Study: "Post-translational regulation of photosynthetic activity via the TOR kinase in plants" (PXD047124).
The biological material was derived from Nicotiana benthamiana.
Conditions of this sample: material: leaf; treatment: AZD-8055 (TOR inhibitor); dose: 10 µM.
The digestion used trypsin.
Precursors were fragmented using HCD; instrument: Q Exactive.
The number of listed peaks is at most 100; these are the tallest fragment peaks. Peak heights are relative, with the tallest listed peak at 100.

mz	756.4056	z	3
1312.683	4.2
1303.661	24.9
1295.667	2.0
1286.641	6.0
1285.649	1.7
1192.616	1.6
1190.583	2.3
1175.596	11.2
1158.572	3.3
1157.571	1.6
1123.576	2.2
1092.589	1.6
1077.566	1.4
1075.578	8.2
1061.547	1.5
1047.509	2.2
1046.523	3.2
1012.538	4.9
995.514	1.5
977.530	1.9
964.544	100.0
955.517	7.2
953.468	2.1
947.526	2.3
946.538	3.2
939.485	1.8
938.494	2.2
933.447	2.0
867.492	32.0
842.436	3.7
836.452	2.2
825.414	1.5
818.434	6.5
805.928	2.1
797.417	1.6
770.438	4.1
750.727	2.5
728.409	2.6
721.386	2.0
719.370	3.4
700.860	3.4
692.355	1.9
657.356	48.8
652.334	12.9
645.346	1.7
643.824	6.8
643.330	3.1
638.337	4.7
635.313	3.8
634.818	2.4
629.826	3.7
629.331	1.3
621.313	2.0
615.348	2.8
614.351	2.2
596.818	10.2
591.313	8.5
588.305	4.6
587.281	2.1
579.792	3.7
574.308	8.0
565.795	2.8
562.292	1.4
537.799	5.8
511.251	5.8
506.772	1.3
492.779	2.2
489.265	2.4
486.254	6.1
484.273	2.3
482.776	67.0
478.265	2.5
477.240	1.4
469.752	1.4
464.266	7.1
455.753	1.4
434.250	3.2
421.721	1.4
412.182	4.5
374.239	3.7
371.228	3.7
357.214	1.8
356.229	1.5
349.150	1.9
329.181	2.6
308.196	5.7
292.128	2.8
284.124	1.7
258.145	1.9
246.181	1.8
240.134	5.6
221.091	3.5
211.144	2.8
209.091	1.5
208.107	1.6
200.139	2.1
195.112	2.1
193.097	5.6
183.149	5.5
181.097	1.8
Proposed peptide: KELDKNNIGYQPPIPADQVK
Confidence: high
Mods: none
Molecular formula: C101H163N27O32
Monoisotopic mass: 2266.1957 Da
Error: -0.3 ppm
Explained intensity: 82%
Bonds covered: 15 of 19
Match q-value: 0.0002
Measured neutral mass: 2266.195 Da
Explained peaks:
964.544  y9
482.776  y9^2
657.356  y6
867.492  y8
1303.661  b11
652.334  b11^2
1175.596  b10
591.313  int PPIPAD
1075.578  y10-17
955.517  b8
643.824  b11-17^2
818.434  y15-18^2
486.254  b4
1286.641  b11-17
537.799  y10-18^2
511.251  int PADQV
308.196  int PPI
193.097  int GY-28
240.134  b2-18
183.149  int PI-28
1012.538  b9
588.305  b10^2
412.182  int PADQ
1312.683  y12
770.438  y7
842.436  b7
371.228  b3
579.792  b10-17^2
374.239  y3
221.091  int GY
700.860  b12^2
1158.572  b10-17
946.538  y9-18
434.250  y8^2
643.330  b11-18^2
211.144  int PI
292.128  int YQ
329.181  y6^2
750.727  precursor-17^3
478.265  b8^2
489.265  y4
947.526  y9-17
938.494  b8-17
614.351  b5
195.112  int PP
805.928  b14^2
1295.667  y12-17
349.150  int GYQ
258.145  b2
246.181  y2
357.214  y3-17
1285.649  b11-18
284.124  int PAD
797.417  b14-17^2
825.414  b7-17
1061.547  y19-17^2
995.514  b9-17
356.229  y3-18
469.752  b8-17^2
421.721  b7^2
506.772  b9^2